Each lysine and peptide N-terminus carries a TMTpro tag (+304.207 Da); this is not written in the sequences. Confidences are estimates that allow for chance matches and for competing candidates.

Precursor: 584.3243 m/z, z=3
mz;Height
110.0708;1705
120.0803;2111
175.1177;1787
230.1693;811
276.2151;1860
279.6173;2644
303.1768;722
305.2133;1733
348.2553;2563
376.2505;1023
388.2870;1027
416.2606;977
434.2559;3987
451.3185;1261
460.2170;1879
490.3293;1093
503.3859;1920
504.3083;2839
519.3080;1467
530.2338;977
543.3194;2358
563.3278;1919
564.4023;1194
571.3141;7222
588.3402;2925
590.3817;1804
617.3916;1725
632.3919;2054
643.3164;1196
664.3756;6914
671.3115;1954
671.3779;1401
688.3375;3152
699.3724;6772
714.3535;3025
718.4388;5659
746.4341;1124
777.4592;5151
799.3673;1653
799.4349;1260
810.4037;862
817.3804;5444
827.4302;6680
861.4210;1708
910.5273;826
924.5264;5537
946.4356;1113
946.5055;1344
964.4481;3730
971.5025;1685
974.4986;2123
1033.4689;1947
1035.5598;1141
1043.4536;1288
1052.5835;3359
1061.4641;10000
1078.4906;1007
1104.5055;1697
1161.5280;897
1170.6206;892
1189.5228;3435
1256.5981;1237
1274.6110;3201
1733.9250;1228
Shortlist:
1. EHQQFITFLQR (confidence 99%)
Molecular formula: C74[13C]7H124N20[15N]2O21
Monoisotopic mass: 1749.9487 Da
Protein: Glycerol-3-phosphate acyltransferase 1, mitochondrial (Gpam, Q61586)
Position in protein: 712-722
Protein's organism: Mus musculus
Residues whose order the peaks leave open: none
Ion assignments: 571.3141 b2; 664.3756 y5; 699.3724 b3; 827.4302 b4; 924.5264 y7; 777.4592 y6; 434.2559 b1; 1052.5835 y8; 543.3194 a2; 974.4986 b5; 120.0803 imm. F; 563.3278 y4; 175.1177 y1; 305.2133 whole tag; 110.0708 imm. H; 671.3779 a3; 946.5055 a5; 799.4349 a4; 1035.5598 y8-NH3; 416.2606 y3; 1170.6206 b7-H2O; 810.4037 b4-NH3; 303.1768 y2

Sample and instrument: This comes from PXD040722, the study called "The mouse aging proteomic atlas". Species: Mus musculus. Recorded for this sample: strain: C57BL/6J; genotype: wild type; mixed in run: ages 6, 15, 24 and 30 months. Protease: trypsin. Spectra from Orbitrap Fusion Lumos.